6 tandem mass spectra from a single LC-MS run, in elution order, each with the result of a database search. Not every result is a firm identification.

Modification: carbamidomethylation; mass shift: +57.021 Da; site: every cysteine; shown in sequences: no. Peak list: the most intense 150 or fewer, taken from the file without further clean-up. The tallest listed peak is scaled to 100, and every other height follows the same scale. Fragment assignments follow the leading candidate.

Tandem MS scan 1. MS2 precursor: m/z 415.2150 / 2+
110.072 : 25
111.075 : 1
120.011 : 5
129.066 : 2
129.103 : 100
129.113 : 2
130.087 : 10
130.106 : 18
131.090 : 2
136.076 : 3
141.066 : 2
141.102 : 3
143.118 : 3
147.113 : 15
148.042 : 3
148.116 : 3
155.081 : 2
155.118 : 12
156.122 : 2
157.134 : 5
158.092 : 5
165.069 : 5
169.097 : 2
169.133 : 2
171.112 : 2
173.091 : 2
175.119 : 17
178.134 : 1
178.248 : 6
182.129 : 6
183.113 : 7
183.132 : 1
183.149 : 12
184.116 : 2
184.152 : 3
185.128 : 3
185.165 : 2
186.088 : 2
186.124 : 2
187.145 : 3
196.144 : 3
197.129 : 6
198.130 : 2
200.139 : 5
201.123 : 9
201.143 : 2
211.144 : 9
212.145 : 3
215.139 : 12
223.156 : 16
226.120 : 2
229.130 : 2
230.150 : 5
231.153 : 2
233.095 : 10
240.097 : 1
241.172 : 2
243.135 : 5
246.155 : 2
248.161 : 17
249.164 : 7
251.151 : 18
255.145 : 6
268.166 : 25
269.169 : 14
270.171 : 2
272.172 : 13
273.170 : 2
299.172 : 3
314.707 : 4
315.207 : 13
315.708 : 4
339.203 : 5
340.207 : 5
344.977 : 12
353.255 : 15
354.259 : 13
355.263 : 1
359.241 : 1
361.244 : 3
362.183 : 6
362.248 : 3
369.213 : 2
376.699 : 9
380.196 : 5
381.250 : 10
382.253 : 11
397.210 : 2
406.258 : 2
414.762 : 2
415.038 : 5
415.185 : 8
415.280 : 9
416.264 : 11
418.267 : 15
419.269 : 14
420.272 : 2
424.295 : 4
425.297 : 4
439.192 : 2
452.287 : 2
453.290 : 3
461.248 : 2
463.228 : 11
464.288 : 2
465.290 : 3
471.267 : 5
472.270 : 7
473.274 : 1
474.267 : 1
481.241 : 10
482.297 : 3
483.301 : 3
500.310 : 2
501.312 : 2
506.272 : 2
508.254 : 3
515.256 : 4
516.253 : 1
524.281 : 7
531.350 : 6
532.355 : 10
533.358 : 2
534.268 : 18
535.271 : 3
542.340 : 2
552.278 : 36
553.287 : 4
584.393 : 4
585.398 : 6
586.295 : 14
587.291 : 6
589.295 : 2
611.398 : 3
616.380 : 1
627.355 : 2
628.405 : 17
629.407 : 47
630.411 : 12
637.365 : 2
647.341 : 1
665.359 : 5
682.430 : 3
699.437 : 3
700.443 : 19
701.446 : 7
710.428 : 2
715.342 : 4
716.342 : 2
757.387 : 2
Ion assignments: 175.12 (y1), 272.17 (y2), 515.26 (y5), 586.30 (y6), 715.34 (y7), 243.14 (b2), 158.09 (y1-17), 255.15 (y2-17), 215.14 (a2), 129.11 (R immonium), 716.34 (y7 M+1)
Peptide matches:
1. LEAGGEPR via the M+1 peak | 80%
2. anything else | 20%
Measured neutral mass: 828.415 Da (M+1 peak)

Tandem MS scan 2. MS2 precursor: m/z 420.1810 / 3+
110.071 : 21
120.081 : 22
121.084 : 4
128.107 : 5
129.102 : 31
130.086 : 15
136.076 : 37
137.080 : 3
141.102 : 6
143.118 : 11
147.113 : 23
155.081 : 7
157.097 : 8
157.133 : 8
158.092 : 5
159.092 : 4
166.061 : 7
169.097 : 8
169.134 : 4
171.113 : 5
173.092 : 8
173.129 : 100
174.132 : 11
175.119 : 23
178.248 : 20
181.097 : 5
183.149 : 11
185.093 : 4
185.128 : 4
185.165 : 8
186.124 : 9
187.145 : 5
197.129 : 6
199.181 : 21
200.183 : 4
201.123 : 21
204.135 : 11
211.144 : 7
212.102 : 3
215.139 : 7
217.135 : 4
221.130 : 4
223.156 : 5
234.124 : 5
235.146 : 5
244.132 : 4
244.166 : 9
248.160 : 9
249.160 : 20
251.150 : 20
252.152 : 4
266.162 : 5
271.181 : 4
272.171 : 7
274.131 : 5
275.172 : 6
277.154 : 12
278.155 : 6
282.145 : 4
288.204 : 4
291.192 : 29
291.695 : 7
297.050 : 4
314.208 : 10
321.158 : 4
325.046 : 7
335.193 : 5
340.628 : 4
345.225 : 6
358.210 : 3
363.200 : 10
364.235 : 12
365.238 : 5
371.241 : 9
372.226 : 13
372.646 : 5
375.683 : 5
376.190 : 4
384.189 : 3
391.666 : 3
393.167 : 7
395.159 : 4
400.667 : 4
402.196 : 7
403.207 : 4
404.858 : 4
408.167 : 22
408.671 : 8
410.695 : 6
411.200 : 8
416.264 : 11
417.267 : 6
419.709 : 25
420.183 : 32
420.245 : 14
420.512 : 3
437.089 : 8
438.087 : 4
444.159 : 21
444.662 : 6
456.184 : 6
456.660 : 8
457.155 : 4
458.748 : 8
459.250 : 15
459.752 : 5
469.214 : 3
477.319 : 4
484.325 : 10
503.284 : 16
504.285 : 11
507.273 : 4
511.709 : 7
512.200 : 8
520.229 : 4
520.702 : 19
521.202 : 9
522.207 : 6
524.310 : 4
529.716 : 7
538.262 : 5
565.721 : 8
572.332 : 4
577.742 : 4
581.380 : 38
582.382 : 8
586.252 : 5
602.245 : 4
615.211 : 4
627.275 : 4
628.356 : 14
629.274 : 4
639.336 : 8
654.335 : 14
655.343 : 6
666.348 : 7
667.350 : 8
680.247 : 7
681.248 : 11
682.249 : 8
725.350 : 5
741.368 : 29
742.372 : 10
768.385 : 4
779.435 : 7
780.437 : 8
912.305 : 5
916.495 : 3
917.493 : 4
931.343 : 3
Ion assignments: 147.11 (y1), 204.14 (y2), 275.17 (y3), 372.23 (y4), 400.67 (y8^2+), 586.25 (y11^2+), 201.12 (b2), 129.10 (y1-18), 130.09 (y1-17), 186.12 (y2-18), 456.18 (y9-18^2+), 520.70 (y10-18^2+), 577.74 (y11-17^2+), 173.13 (a2), 420.18 (parent^3+), 120.08 (F immonium), 121.08 (F immonium M+1), 174.13 (a2 M+1), 521.20 (y10-18^2+ M+1)
Peptide matches:
1. SLEEAGFDPAGK and a calcium ion in place of two protons (+37.947 Da), position not fixed by the fragments | 75%
2. anything else | 25%
Measured neutral mass: 1257.521 Da

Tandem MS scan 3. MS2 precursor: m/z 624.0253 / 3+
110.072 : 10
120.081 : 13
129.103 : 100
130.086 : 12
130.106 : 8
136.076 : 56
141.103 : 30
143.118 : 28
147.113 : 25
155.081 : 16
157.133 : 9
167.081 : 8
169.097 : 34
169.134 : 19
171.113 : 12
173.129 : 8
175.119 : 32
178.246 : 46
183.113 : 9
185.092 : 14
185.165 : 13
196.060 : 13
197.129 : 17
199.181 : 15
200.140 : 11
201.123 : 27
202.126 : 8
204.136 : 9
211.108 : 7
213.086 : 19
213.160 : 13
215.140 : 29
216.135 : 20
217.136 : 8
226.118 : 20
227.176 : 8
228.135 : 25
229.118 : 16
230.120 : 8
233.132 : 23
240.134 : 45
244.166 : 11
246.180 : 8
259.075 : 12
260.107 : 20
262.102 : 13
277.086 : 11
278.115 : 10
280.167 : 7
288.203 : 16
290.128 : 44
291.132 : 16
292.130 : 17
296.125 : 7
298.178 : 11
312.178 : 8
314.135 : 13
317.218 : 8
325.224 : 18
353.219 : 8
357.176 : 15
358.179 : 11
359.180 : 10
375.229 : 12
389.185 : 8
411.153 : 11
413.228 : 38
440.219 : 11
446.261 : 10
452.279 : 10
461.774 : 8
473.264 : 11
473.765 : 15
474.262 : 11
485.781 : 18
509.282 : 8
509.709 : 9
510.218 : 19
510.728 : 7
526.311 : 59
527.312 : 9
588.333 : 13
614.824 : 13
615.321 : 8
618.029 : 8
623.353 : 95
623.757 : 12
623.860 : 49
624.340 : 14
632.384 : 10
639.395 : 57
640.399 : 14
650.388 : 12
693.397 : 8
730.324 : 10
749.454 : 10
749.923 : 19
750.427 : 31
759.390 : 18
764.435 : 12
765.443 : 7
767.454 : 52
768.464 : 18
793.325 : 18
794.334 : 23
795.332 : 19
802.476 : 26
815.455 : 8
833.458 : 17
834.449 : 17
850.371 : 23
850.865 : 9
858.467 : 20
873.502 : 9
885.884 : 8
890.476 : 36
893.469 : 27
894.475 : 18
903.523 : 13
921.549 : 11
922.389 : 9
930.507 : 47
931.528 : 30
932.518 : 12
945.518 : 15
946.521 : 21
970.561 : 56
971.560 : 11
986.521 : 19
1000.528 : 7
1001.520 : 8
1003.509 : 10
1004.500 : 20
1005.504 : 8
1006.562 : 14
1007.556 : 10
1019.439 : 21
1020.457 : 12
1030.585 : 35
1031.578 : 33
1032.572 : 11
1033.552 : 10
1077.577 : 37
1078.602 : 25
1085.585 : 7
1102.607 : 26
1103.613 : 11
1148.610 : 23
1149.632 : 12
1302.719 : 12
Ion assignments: 175.12 (y1), 312.18 (y2), 413.23 (y3), 526.31 (y4), 639.40 (y5), 1302.72 (y11), 749.92 (y13^2+), 1102.61 (b10), 509.28 (y4-17), 353.22 (b3-18), 650.39 (b6-18), 749.45 (b7-18), 375.23 (b7-18^2+), 921.55 (b9-18), 1085.59 (b10-17), 215.14 (a2), 280.17 (int PVT-18), 298.18 (int PVT), 325.22 (int KPV), 110.07 (H immonium), 136.08 (Y immonium), 527.31 (y4 M+1), 640.40 (y5 M+1), 750.43 (y13^2+ M+1), 1103.61 (b10 M+1)
Peptide matches:
1. EIKPVTVATYQIITHR via the M+1 peak | 99%
Molecular formula: C85H141N23O24
Calculated mass: 1868.0520 Da
Measured neutral mass: 1869.054 Da (M+1 peak)

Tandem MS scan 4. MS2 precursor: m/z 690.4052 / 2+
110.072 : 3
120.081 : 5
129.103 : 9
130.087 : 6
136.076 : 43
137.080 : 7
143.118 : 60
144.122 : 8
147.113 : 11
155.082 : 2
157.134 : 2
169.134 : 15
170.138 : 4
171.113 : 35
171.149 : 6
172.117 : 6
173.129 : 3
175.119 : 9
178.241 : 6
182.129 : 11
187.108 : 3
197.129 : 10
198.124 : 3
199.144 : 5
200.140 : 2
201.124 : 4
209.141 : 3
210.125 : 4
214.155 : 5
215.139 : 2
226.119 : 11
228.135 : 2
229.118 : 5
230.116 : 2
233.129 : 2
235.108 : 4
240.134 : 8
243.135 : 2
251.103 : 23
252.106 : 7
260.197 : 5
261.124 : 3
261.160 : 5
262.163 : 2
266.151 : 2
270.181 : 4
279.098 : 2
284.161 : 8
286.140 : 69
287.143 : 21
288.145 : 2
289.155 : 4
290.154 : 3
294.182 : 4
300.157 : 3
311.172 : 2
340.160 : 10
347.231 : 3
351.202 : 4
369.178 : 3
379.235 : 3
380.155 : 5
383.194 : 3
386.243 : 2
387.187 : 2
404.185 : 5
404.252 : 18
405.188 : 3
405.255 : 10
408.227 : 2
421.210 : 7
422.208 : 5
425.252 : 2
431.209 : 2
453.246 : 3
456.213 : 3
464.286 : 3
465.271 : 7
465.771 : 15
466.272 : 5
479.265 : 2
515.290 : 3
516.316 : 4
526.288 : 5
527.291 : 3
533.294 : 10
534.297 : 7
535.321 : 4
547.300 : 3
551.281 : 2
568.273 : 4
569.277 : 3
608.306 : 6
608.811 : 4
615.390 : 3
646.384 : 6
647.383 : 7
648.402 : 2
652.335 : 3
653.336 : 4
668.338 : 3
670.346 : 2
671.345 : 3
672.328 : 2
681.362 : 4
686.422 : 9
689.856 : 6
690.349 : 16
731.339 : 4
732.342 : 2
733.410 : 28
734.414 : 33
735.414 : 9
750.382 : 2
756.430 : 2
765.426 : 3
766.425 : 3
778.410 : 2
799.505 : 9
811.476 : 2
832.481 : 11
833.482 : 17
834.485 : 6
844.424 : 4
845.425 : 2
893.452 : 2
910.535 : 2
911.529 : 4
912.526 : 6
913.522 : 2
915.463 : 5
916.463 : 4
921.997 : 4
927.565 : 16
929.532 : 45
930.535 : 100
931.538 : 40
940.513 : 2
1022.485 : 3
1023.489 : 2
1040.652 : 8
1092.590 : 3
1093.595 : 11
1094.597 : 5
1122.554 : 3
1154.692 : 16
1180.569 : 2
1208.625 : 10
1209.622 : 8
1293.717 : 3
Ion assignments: 175.12 (y1), 516.32 (y4), 615.39 (y5), 686.42 (y6), 799.51 (y7), 927.57 (y8), 464.29 (y8^2+), 1040.65 (y9), 1154.69 (y10), 226.12 (b2), 340.16 (b3), 453.25 (b4), 765.43 (b7), 910.54 (y8-17), 198.12 (a2), 425.25 (a4)
Peptide matches:
1. PQNIQLAVIIDR | 90%
Molecular formula: C61H106N18O18
Calculated mass: 1378.7932 Da
Precursor mass error: +1.9 ppm
Measured neutral mass: 1378.796 Da

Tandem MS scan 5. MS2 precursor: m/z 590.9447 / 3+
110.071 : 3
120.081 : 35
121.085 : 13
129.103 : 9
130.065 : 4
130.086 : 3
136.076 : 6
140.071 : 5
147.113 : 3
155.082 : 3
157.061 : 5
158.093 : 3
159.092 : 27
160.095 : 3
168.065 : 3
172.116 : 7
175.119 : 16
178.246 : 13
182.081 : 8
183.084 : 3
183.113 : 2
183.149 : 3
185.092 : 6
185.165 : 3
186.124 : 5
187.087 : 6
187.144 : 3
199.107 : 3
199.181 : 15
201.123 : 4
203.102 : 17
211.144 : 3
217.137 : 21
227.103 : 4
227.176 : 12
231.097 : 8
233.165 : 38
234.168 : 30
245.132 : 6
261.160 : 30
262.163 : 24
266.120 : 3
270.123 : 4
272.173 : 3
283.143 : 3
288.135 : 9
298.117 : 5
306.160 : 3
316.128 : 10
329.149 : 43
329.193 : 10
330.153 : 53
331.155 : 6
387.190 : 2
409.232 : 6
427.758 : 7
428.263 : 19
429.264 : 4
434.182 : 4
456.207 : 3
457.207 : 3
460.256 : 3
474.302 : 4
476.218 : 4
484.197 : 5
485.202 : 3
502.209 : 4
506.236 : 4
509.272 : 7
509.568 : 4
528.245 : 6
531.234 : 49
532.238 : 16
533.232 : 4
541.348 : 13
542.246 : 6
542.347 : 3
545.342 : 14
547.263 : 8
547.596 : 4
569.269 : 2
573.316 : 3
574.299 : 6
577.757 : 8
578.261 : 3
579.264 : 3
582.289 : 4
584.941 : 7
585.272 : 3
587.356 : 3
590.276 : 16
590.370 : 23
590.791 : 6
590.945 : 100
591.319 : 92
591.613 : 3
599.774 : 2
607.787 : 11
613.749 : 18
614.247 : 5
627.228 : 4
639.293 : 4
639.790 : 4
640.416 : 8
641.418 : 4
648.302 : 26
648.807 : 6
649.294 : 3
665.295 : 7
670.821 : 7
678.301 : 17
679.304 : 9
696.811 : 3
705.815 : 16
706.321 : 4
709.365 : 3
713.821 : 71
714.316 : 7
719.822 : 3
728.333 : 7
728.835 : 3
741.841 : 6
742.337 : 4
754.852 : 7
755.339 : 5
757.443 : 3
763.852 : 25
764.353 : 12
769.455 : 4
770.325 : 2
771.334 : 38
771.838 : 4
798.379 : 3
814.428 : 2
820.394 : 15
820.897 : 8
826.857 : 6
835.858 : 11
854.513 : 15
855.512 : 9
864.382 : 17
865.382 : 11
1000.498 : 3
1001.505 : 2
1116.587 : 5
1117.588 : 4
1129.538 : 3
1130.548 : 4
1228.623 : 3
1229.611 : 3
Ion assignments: 175.12 (y1), 474.30 (y4), 545.34 (y5), 509.27 (y9^2+), 728.33 (y12^2+), 763.85 (y13^2+), 509.57 (y13^3+), 820.39 (y14^2+), 547.26 (y14^3+), 245.13 (b2), 158.09 (y1-17), 719.82 (y12-17^2+), 754.85 (y13-18^2+), 755.34 (y13-17^2+), 217.14 (a2), 584.94 (parent-18^3+), 590.95 (parent^3+), 136.08 (Y immonium), 159.09 (W immonium), 160.10 (W immonium M+1), 547.60 (y14^3+ M+1), 585.27 (parent-18^3+ M+1), 728.84 (y12^2+ M+1), 764.35 (y13^2+ M+1), 820.90 (y14^2+ M+1)
Peptide matches:
1. MLADWVPPYDATVVR + a calcium ion in place of two protons (+37.947 Da) (site open) | 70%
2. anything else | 30%
Measured neutral mass: 1769.812 Da

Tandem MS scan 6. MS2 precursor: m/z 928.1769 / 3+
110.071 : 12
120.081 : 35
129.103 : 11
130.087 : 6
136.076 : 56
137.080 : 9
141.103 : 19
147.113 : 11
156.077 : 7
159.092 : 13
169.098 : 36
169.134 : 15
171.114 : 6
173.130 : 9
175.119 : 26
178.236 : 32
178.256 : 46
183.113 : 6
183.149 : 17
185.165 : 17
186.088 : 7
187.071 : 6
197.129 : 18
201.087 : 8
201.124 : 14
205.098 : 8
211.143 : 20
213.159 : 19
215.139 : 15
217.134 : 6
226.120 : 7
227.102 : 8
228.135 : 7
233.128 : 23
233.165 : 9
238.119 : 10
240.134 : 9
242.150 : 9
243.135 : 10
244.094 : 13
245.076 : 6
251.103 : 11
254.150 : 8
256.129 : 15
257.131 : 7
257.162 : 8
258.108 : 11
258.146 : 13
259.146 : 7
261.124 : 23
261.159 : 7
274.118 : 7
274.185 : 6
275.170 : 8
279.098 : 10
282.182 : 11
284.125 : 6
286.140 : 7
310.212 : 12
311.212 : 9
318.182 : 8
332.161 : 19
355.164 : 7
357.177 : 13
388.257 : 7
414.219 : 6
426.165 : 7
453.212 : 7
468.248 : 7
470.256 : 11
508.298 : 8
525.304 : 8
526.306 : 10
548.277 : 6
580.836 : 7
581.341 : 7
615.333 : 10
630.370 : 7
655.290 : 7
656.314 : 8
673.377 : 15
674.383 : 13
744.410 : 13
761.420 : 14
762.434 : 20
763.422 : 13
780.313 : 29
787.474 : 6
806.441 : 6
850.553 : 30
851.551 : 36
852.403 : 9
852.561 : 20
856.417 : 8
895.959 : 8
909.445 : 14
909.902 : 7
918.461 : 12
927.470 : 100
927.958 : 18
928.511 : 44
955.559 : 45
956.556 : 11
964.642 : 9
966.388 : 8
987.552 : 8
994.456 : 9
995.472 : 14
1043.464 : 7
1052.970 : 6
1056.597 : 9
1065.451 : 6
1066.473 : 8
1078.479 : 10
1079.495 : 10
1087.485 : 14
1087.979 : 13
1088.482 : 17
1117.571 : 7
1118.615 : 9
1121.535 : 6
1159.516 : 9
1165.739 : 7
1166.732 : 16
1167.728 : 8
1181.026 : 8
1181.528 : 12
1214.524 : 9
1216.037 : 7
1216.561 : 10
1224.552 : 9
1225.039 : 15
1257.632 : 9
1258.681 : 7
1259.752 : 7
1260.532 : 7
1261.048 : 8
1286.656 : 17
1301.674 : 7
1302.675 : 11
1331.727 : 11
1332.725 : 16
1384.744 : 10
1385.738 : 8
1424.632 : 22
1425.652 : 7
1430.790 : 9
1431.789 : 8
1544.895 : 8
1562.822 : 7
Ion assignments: 175.12 (y1), 274.19 (y2), 787.47 (y7), 955.56 (y9), 1056.60 (y10), 1286.66 (y12), 1562.82 (y14), 213.16 (b2), 526.31 (b6), 257.16 (y2-17), 185.17 (a2), 136.08 (Y immonium), 137.08 (Y immonium M+1), 956.56 (y9 M+1)
Peptide matches:
1. LVNAAGILGEAPIYIDDTPAISALEVR via the M+1 peak | 55%
2. anything else | 45%
Measured neutral mass: 2781.509 Da (M+1 peak)

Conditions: Organism: Moorella thermoacetica ATCC 39073. Sample conditions: strain: ATCC 39073. Enzyme: trypsin. Mass spectrometer Orbitrap Fusion Lumos, fragmentation HCD.